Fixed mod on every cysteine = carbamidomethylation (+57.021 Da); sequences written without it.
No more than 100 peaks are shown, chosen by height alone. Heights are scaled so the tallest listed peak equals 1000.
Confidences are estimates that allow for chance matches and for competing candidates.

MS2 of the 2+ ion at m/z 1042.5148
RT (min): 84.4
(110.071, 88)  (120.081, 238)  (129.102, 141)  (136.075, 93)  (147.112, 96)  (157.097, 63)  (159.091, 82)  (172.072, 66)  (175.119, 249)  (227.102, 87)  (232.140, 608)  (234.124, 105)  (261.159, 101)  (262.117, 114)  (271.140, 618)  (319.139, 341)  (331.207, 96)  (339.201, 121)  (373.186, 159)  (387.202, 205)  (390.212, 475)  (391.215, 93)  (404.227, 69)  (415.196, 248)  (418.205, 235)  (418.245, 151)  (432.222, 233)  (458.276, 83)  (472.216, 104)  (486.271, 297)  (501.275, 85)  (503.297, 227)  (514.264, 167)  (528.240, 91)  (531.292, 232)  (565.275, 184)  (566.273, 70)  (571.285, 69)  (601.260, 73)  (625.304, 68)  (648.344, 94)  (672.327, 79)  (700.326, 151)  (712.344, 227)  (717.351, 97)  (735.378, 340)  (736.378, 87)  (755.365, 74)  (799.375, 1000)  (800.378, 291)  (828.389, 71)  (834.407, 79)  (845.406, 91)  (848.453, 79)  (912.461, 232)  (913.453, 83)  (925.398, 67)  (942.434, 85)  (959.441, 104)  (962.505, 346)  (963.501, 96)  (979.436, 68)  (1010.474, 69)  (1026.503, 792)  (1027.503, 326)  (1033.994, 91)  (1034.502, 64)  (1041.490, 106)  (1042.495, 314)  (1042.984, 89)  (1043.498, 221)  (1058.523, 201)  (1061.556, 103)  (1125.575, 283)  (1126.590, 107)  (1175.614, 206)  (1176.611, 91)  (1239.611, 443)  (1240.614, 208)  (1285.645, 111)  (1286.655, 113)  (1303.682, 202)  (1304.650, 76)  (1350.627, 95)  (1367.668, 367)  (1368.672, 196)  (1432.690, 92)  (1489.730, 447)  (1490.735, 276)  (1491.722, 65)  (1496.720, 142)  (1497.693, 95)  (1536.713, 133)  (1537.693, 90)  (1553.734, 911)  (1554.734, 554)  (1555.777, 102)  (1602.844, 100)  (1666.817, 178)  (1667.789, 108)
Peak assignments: [(175.119, "y1+ +R"), (232.140, "y2+ +G"), (331.207, "y3+ +V"), (418.245, "y4+ +S"), (565.275, "y5+ +M[Oxidation]"), (712.344, "y6+ +F"), (799.375, "y7+ +S"), (912.461, "y8+ +I"), (1026.503, "y9+ +N"), (1125.575, "y10+ +V"), (1239.611, "y11+ +N"), (1367.668, "y12+ +Q"), (1496.720, "y13+ +E"), (1553.734, "y14+ +G"), (157.097, "b2+ +VG"), (271.140, "b3+ +N"), (418.205, "b4+ +F"), (531.292, "b5+ +L"), (717.351, "b7+ +GE"), (845.406, "b8+ +Q"), (1058.523, "b10+ +NV"), (1285.645, "b12+ +NI"), (501.275, "y5-CH4SO+"), (648.344, "y6-CH4SO+"), (735.378, "y7-CH4SO+"), (962.505, "y9-CH4SO+"), (1175.614, "y11-CH4SO+"), (1489.730, "y14-CH4SO+"), (1536.713, "y14-NH3+"), (514.264, "b5-NH3+"), (571.285, "b6-NH3+"), (700.326, "b7-NH3+"), (828.389, "b8-NH3+"), (942.434, "b9-NH3+"), (129.102, "a2+"), (390.212, "a4+"), (503.297, "a5+"), (1033.994, "precursor-NH3++"), (172.072, "internal GN"), (234.124, "internal NF-CO"), (261.159, "internal FL"), (262.117, "internal NF"), (319.139, "internal GNF"), (432.222, "internal GNFL"), (120.081, "imm(F)"), (391.215, "a4+ isotope"), (566.273, "y5+ isotope"), (736.378, "y7-CH4SO+ isotope"), (800.378, "y7+ isotope"), (963.501, "y9-CH4SO+ isotope"), (1027.503, "y9+ isotope"), (1034.502, "precursor-NH3++ isotope"), (1176.611, "y11-CH4SO+ isotope"), (1240.614, "y11+ isotope"), (1286.655, "b12+ isotope"), (1368.672, "y12+ isotope"), (1490.735, "y14-CH4SO+ isotope"), (1554.734, "y14+ isotope")]
Match: VGNFLGEQNVNISFM[Oxidation]SVGR (confidence 0.99)
Modifications: oxidation on M15
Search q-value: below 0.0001
Protein's organism: Marchantia polymorpha
Order taken from the database: V1-G2

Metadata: Sample organism: Marchantia polymorpha. The sample: run type: fraction series; material: thallus with rhizoids; pooled conditions: Tak-1, Tak-2, Mpfer-1, Mpmri-1; extract: strong cation exchange fractionation; fraction: SCX fraction 8. The proteins were cleaved with trypsin. Acquired on Q Exactive Plus with HCD.